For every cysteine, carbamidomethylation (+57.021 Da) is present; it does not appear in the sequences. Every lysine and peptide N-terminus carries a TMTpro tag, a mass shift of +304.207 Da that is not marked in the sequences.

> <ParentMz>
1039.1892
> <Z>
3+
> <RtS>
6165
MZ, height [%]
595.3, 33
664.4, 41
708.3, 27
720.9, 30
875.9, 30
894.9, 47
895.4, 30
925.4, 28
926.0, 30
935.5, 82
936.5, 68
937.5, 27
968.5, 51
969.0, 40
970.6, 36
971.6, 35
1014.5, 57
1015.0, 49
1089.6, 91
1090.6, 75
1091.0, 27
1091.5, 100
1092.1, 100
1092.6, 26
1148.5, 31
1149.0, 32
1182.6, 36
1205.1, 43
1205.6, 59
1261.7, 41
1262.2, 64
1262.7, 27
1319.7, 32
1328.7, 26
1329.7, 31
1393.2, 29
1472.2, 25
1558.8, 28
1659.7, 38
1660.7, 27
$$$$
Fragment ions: 1091.5 b17++; 1089.6 b7+; 935.5 y8+; 1090.6 b7+ M+1; 968.5 b15++; 894.9 b14++; 1205.1 b19++; 595.3 y5+; 1148.5 b18++; 1558.8 b12+; 708.3 y6+; 1328.7 y11+
Proposed peptide: HGVFTENPGTLTNDFFVNLLDM[+15.9949]GTR (0.90)
Modified residues: oxidation on M22
Backbone bonds with an ion: 8 of 24
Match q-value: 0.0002
Source protein: Catalase-peroxidase (katG, A0A291Q0V3)
Protein's organism: Streptomyces formicae
Order not shown by the fragments: H1-N7, P8-T12, N13-D14, F16-V17, D21-R25

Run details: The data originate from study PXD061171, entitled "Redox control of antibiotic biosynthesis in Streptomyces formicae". Sampled organism(s): Streptomyces formicae. The sample: material: whole-cell biomass; medium: SFM agar; time: 5 days growth. The peptides come from proteins digested with trypsin. These are CID spectra acquired on Orbitrap Eclipse. Fragment tolerance: 0.5 m/z.